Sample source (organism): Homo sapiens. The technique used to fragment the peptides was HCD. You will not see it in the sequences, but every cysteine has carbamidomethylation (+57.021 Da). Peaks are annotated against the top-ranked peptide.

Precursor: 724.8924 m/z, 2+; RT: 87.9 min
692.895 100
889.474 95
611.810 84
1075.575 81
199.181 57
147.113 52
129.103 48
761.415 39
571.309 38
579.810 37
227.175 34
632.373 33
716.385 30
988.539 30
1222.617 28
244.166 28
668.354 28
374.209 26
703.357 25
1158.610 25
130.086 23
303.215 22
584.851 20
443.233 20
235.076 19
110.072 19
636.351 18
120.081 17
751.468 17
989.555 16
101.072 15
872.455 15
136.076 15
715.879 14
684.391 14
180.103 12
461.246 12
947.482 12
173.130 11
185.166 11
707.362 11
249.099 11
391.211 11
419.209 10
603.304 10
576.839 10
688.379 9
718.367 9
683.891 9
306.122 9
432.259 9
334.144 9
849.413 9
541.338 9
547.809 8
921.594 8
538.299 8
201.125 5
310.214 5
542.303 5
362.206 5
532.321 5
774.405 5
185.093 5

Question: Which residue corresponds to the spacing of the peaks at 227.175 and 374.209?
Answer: The interval measures 147.034 and matches methionine (M) with oxidation, residue mass 147.035.

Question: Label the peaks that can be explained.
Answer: 147.113 [y1 +K], 303.215 [y2 +R], 432.259 [y3 +E], 632.373 [y5 +SL], 761.415 [y6 +E], 889.474 [y7 +Q], 988.539 [y8 +V], 1075.575 [y9 +S], 538.299 [y9^2], 1222.617 [y10 +M[+15.9949]], 611.810 [y10^2], 668.354 [y11^2 +L], 227.175 [b2 +LL], 374.209 [b3 +M[+15.9949]], 461.246 [b4 +S], 688.379 [b6 +VQ], 129.103 [y1-H2O], 130.086 [y1-NH3], 872.455 [y7-NH3], 1158.610 [y10-CH4SO], 579.810 [y10-CH4SO^2], 603.304 [y10-NH3^2], 636.351 [y11-CH4SO^2], 310.214 [b3-CH4SO], 443.233 [b4-H2O], 542.303 [b5-H2O], 199.181 [a2], 692.895 [precursor-CH4SO^2], 715.879 [precursor-H2O^2], 716.385 [precursor-NH3^2], 173.130 [int SL-CO], 201.125 [int SL], 235.076 [int M[+15.9949]S], 334.144 [int M[+15.9949]SV], 101.072 [immonium Q]

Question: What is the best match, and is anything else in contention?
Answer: LLM[+15.9949]SVQESLERK, probability 99%

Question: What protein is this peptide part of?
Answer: Glutamate dehydrogenase 1, mitochondrial (GLUD1, P00367), residues 466 to 477.

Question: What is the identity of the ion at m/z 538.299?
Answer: At m/z 538.299 the ion is y9^2, which denotes the last 9 residues (SVQESLERK), charge 2+.

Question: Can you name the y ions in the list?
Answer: y1, y2, y3, y5, y6, y7, y8, y9, y10 and y11.

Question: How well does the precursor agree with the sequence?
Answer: The m/z should be 724.8925 in theory, so the error is -0.2 ppm.